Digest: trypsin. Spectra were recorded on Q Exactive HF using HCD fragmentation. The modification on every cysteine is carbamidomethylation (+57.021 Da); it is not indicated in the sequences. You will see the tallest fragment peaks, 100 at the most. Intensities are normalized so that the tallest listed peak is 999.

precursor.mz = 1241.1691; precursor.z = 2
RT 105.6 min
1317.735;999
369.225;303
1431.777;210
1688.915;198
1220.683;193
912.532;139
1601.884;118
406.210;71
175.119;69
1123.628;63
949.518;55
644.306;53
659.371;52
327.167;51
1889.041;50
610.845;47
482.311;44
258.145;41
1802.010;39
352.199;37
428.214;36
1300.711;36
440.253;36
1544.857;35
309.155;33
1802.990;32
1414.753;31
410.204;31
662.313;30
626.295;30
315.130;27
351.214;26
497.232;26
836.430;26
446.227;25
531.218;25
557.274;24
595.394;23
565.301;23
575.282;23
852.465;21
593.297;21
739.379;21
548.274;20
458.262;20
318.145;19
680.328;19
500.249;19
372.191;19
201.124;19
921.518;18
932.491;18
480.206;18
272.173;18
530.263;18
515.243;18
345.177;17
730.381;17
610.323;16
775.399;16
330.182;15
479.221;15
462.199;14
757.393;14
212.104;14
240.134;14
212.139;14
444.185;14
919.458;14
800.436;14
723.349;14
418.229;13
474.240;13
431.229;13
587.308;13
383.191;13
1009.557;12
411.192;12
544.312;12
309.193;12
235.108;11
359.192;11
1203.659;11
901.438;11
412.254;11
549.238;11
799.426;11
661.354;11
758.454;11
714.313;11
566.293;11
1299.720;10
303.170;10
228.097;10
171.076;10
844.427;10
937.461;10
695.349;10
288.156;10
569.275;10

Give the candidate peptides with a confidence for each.
FSTSGLSISGLNPPPNPGYLLPPR 99%

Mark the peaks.
mz,ion
175.119,y_1
272.173,y_2
369.225,y_3
482.311,y_4
595.394,y_5
758.454,y_6
912.532,y_8
1123.628,y_10
1220.683,y_11
1317.735,y_12
659.371,y_12²⁺
1431.777,y_13
1544.857,y_14
1601.884,y_15
1688.915,y_16
1802.010,y_17
1889.041,y_18
235.108,b_2
480.206,b_5
593.297,b_6
680.328,b_7
937.461,b_10
351.214,y_3-H2O
352.199,y_3-NH3
1009.557,y_9-NH3
1203.659,y_11-NH3
1300.711,y_12-NH3
1414.753,y_13-NH3
318.145,b_3-H2O
462.199,b_5-H2O
575.282,b_6-H2O
662.313,b_7-H2O
775.399,b_8-H2O
919.458,b_10-H2O
565.301,a_6
201.124,LS internal
212.104,NP internal
240.134,SGL-H2O internal
258.145,SGL internal
288.156,SIS internal
309.155,NPP internal
345.177,SGLS internal
359.192,TSGL internal
372.191,SGLN internal
406.210,NPPP internal
431.229,PGYL internal
544.312,PGYLL internal
626.295,PPNPGY internal

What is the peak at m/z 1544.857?
Ion: y_14. m/z: 1544.857. Corresponds to the last 14 residues (LNPPPNPGYLLPPR), charge 1+.

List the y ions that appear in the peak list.
y1, y2, y3, y4, y5, y6, y8, y10, y11, y12, y13, y14, y15, y16, y17 and y18.

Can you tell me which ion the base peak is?
It is y_12 at m/z 1317.735: the last 12 residues (PPPNPGYLLPPR), charge 1+.

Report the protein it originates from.
IF rod domain-containing protein (INA, A0ABI7W069), residues 406 to 429.